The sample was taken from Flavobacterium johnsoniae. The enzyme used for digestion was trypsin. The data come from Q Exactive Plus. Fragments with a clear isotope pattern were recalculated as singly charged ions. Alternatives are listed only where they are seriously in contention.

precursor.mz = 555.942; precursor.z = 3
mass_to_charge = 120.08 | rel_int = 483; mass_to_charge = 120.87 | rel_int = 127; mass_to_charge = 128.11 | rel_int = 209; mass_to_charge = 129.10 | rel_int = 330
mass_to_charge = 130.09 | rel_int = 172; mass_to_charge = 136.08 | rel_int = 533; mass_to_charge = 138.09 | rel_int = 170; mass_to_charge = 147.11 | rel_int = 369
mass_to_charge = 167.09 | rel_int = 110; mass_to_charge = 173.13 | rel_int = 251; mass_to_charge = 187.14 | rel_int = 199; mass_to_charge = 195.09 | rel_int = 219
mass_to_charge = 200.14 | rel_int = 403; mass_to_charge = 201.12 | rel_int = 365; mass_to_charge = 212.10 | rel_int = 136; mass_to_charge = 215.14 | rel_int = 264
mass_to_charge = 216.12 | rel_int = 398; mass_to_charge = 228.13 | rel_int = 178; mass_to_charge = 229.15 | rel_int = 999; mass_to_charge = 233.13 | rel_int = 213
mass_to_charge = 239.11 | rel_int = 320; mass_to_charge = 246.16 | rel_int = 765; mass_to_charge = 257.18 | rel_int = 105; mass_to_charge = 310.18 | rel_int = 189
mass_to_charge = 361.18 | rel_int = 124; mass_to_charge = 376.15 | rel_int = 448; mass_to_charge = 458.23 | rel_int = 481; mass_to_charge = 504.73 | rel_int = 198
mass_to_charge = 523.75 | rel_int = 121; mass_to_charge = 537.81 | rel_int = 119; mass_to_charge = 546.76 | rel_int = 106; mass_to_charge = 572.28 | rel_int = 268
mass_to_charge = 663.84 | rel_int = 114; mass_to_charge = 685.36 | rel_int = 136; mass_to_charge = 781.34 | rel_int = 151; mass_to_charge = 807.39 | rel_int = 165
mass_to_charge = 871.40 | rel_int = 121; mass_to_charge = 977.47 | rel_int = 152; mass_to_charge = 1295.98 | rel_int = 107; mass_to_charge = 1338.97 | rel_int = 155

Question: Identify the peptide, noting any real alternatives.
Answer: VTPYDIYELNPDAR
Est. probability: 99%
Alternatives: none in contention

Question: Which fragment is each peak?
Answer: 246.16 y2 | 361.18 y3 | 458.23 y4 | 572.28 y5 | 685.36 y6 | 977.47 y8 | 201.12 b2 | 173.13 a2 | 376.15 internal PYD | 781.34 internal PYDIYE | 136.08 Imm-Y

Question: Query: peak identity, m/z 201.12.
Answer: m/z 201.12: b2, the first 2 residues (VT), charge 1+.